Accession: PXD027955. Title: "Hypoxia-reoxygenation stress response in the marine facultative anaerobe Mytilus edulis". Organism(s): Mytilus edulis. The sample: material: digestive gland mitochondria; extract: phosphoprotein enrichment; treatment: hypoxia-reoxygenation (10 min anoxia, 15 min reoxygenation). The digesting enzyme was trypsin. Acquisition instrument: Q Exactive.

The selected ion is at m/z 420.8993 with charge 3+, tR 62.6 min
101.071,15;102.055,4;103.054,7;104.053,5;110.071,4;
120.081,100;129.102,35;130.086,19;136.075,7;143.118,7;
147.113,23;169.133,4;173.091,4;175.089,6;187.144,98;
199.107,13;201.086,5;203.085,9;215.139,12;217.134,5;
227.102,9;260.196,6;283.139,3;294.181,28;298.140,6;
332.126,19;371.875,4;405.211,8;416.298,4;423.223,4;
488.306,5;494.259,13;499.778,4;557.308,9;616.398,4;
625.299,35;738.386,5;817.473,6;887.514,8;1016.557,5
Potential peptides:
1) FPEAAEKDILK [99%]
Modified residues: none; Formula: C58H93N13O18; Monoisotopic mass: 1259.6762 Da; Mass error: -0.1 ppm; Share of listed intensity explained: 64%; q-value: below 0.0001; Protein match: Ras GTPase-activating-like protein IQGAP1,Ras GTPase-activating-like protein IQGAP3,Ras GTPase-activating-like protein IQGAP2 (MEDL_30399, A0A8S3S8P5); Position in protein: 941-951; Taxon: Mytilus edulis; Observed mass: 1259.676 Da
Fragment ions:
immonium F 120.081
y3++ 187.144
y1-H2O 129.102
y1 147.113
y1-NH3 130.086
int. PE-CO 199.107
int. PE 227.102
y10++ 557.308
y8 887.514
y2 260.196
int. PEA 298.140
int. EA 201.086
y4 488.306
y9 1016.557
a2 217.134
immonium E 102.055
y9-H2O++ 499.778
y10+++ 371.875
int. EA-CO 173.091
y5 616.398